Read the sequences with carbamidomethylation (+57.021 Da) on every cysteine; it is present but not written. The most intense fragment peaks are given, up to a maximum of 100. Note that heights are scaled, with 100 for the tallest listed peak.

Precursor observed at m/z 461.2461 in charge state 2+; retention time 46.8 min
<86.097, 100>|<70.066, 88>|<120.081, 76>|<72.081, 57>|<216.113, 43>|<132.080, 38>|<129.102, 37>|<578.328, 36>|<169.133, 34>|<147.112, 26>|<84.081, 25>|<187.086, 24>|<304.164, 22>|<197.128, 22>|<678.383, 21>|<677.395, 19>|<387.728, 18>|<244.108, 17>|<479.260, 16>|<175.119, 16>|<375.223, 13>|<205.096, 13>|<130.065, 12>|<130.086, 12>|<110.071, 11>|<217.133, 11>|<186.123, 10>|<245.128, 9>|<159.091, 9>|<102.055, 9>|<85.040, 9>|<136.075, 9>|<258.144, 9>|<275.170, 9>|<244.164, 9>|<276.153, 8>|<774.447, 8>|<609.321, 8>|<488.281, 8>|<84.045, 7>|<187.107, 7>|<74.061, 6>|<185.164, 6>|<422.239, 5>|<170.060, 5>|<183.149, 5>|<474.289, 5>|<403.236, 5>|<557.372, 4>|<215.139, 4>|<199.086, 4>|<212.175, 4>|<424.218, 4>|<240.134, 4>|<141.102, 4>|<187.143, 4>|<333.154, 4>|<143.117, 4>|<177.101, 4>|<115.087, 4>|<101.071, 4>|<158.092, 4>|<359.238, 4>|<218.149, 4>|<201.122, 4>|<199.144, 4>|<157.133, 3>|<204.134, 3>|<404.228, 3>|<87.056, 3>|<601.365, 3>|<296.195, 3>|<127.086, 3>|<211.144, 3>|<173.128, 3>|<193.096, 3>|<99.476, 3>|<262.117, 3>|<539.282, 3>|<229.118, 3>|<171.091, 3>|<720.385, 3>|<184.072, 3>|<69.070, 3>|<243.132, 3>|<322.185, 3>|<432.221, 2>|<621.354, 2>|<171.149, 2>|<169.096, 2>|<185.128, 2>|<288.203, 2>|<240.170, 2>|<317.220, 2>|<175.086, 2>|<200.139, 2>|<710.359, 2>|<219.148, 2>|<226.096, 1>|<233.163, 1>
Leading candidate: GWGFVVEK 99%
Elemental formula: C45H64N10O11
Bonds covered: 6 of 7
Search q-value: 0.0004
Species: Phaeodactylum tricornutum
Precursor neutral mass: 920.478 Da
Peak labels:
120.081,immonium F
72.081,immonium V
216.113,a2+
129.102,y1-H2O+
147.112,y1+
84.081,immonium K-NH3
304.164,internal GFV
678.383,y6+
244.108,b2+
375.223,y3+
130.086,y1-NH3+
159.091,immonium W
102.055,immonium E
258.144,y2-H2O+
276.153,y2+
84.045,immonium E-H2O
474.289,y4+
424.218,y7-NH3++
621.354,y5+
226.096,b2-H2O+
Apparently also in the isolation window: FPVVGFGAK (2+, m/z 461.26): y2+ 218.149, b2+ 245.128, y3+ 275.170, y4+ 422.239, y5+ 479.260, y6+ 578.328, y7+ 677.395, y8+ 774.447

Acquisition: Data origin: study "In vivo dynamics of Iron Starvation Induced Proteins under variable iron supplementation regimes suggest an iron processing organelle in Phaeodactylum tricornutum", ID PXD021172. The material is from Phaeodactylum tricornutum. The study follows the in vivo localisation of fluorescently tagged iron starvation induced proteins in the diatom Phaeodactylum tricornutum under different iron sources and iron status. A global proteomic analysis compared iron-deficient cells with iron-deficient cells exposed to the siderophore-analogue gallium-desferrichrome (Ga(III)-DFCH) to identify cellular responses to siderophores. Sample conditions: material: cells. The peptides result from digestion with trypsin. Analysis was carried out on Q Exactive Plus.